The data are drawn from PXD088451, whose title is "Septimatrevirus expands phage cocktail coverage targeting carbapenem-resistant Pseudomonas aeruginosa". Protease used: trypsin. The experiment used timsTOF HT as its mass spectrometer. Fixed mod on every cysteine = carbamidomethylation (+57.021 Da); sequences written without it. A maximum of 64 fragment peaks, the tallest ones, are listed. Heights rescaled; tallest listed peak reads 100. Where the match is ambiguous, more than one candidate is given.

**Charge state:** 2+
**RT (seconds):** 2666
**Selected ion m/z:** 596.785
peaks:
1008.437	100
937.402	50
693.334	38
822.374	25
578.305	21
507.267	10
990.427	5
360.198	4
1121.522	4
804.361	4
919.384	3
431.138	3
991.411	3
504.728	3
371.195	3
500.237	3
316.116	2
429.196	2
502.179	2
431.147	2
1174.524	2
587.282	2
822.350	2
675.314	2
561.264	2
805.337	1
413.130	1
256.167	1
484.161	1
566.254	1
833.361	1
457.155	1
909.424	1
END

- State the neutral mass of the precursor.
  The neutral mass is 1191.555 Da, from (m/z − 1.00728) × 2.

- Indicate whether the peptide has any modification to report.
  Yes. Modification entry: deamidation on N4.

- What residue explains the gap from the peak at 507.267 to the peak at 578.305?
  Here the gap is 71.038, a match for alanine (A) with its residue mass of 71.037.

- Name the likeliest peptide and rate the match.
  AIAN[Deamidated]EDAFNAR
Posterior probability: 99%

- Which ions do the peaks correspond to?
    256.167 b3
  316.116 AN[Deamidated]E internal
  360.198 y3
  371.195 b4
  429.196 IAN[Deamidated]E internal
  431.138 AN[Deamidated]ED internal
  500.237 b5
  504.728 y9^2
  507.267 y4
  561.264 y10^2
  578.305 y5
  675.314 y6-18
  693.334 y6
  804.361 y7-18
  805.337 y7-17
  822.374 y7
  833.361 b8
  919.384 y8-18
  937.402 y8
  990.427 y9-18
  991.411 y9-17
  1008.437 y9
  1121.522 y10

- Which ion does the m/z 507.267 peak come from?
  The ion y4 accounts for m/z 507.267: the last 4 residues (FNAR), charge 1+.

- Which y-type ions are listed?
  y3, y4, y5, y6, y7, y8, y9 and y10.

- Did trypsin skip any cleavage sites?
  Zero missed sites.

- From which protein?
  Minor head protein (A0AB39AIH1, Pseudomonas phage), residues 316 to 326.